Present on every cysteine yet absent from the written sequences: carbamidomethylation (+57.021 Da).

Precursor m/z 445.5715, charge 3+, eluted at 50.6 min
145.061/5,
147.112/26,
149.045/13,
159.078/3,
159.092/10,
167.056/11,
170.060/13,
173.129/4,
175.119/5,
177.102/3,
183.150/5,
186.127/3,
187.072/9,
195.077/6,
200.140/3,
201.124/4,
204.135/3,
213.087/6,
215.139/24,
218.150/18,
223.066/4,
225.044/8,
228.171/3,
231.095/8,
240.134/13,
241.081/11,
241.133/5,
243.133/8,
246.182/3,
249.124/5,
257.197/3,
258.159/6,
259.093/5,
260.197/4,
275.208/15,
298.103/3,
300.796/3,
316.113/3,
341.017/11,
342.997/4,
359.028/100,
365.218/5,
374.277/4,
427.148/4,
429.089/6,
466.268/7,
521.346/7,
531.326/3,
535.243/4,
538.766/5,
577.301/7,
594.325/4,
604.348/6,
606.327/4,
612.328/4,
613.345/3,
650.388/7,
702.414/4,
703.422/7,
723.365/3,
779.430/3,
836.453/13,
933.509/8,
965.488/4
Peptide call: GSEKPLEQTFAK [99%]
Modifications: none | Elemental formula: C59H95N15O20 | Calculated mass: 1333.6878 Da | Mass error: +3.7 ppm | Intensity explained: 21% | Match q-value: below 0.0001 | Protein match: Phosphatidylinositol-3-phosphatase SAC1 (Sacm1l, Q9ES21) | Observed mass: 1333.693 Da | Stretches of unproven order: G1-S2, E3-K4
Peak identities:
- 147.112: y1 +K
- 218.150: y2 +A
- 365.218: y3 +F
- 466.268: y4 +T
- 594.325: y5 +Q
- 723.365: y6 +E
- 836.453: y7 +L
- 933.509: y8 +P
- 145.061: b2 +GS
- 612.328: b6
- 200.140: y2-H2O
- 201.124: y2-NH3
- 577.301: y5-NH3

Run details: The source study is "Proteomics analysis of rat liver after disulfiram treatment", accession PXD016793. The sample material stems from Rattus norvegicus. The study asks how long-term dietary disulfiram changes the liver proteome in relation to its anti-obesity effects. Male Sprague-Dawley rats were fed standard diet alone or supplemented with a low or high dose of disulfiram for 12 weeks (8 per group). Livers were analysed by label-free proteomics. Experimental condition: strain: Sprague-Dawley; material: liver; treatment: none (standard diet alone); dose: 0 mg/kg body weight; medium: standard diet; time: 12 weeks. The protease here was trypsin. Setup: Q Exactive, HCD.